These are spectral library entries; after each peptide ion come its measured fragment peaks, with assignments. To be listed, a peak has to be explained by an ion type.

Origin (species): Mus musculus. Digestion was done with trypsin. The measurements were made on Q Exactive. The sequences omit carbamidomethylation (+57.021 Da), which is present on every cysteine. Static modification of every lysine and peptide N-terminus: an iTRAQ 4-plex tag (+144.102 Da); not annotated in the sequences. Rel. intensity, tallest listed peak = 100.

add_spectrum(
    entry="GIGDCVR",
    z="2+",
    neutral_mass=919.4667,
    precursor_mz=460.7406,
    msms={133.043: (14, "imm(C(cam))"), 145.108: (100, "intact tag"), 158.092: (28, "y(1)-NH3"), 174.134: (17, "a(1)"), 175.119: (89, "y(1)"), 202.130: (37, "b(1)"), 287.219: (15, "a(2)"), 315.215: (21, "b(2)"), 333.086: (13, "GDC internal"), 434.217: (72, "y(3)"), 487.264: (57, "b(4)"), 606.267: (40, "y(5)"), 647.294: (20, "b(5)"), 719.351: (28, "y(6)")}
)
Confidence: 0.99